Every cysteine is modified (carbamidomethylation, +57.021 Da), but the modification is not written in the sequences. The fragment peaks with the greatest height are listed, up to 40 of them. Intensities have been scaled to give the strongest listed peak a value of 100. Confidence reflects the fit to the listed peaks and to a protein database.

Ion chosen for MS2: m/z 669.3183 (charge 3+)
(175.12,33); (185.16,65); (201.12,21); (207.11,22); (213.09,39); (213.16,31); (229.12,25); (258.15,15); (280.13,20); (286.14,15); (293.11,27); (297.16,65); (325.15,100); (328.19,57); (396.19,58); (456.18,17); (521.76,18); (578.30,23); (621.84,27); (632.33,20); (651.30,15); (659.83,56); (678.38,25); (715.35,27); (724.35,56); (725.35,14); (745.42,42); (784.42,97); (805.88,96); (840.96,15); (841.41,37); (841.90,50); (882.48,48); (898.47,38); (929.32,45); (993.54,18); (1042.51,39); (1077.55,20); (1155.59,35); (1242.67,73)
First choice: (-17.03)-QNVAYEYLCHLEEAKR, probability 0.99
Molecular formula: C88H132N24O28S; Calculated mass: 2004.9364 Da; Bonds covered: 10 of 15; Measured neutral mass: 2004.933 Da; Residues the ladder does not order: Q1-V3, E12-K15
Peak identities: [(175.12, "y1"), (293.11, "YE internal"), (297.16, "a3"), (325.15, "b3"), (396.19, "b4"), (456.18, "YEY internal"), (521.76, "y8++"), (578.30, "y9++"), (632.33, "y5"), (659.83, "y10++"), (715.35, "y11-H2O++"), (724.35, "y11++"), (745.42, "y6"), (805.88, "y12++"), (841.41, "y13++"), (882.48, "y7"), (1042.51, "y8"), (1155.59, "y9")]

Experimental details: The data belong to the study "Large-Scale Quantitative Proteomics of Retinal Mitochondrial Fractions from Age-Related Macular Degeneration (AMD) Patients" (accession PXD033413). Material from Homo sapiens was analysed. Recorded for this sample: material: retinal pigment epithelium, organelle-enriched fraction; clinical group: early AMD (Minnesota Grading System stage 2). The digesting enzyme was trypsin. Data were collected on Orbitrap Fusion Lumos.